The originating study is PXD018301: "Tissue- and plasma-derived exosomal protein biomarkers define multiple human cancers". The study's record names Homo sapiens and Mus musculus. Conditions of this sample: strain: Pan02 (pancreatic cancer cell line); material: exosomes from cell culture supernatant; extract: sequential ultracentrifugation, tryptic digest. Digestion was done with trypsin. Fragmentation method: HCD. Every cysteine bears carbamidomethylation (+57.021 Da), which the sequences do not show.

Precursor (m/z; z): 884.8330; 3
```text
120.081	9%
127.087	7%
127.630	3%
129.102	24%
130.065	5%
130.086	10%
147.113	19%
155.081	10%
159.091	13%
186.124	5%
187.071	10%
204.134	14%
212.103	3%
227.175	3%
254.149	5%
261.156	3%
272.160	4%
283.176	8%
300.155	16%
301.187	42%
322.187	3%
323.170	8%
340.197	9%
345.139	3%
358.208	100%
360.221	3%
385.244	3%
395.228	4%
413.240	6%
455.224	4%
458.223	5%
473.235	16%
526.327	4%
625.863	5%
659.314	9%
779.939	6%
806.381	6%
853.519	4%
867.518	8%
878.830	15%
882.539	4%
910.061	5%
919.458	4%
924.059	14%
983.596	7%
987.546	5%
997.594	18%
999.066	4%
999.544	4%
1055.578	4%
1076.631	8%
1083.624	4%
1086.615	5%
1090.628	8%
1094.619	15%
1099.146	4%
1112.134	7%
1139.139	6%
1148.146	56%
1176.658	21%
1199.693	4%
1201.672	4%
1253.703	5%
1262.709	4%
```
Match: EGLLLLSRPDRVTIGLLFWDGPGK (99%)
Modifications: none
Monoisotopic mass: 2651.4799 Da
Mass error: -1.0 ppm
Bonds covered: 15 of 23
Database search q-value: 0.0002
Source protein: Inter-alpha-trypsin inhibitor heavy chain H4 (ITIH4, Q3T052)
Protein positions: 818-841
Neutral mass: 2651.477 Da
Residues the ladder does not order: E1-G2, L6-R8, P9-D10, V12-L16
Identified fragments:
m/z 120.081: imm(F)
m/z 127.087: int GP-CO
m/z 129.102: y1-H2O
m/z 130.086: y1-NH3
m/z 147.113: y1
m/z 155.081: int GP
m/z 159.091: imm(W)
m/z 186.124: y2-H2O
m/z 187.071: b2
m/z 204.134: y2
m/z 212.103: int GPG
m/z 227.175: int LL
m/z 272.160: a3
m/z 283.176: y3-H2O
m/z 300.155: b3
m/z 301.187: y3
m/z 340.197: y4-H2O
m/z 358.208: y4
m/z 385.244: a4
m/z 395.228: b4-H2O
m/z 413.240: b4
m/z 455.224: y5-H2O
m/z 473.235: y5
m/z 526.327: b5
m/z 625.863: b11++
m/z 659.314: y6
m/z 779.939: y14++
m/z 806.381: y7
m/z 867.518: b16++
m/z 878.830: precursor-H2O+++
m/z 882.539: b8
m/z 919.458: y8
m/z 924.059: b17++
m/z 997.594: b18++
m/z 1055.578: y19-NH3++
m/z 1090.628: b19++
m/z 1094.619: b10
m/z 1139.139: b20-H2O++
m/z 1148.146: b20++
m/z 1176.658: b21++
m/z 1253.703: b23++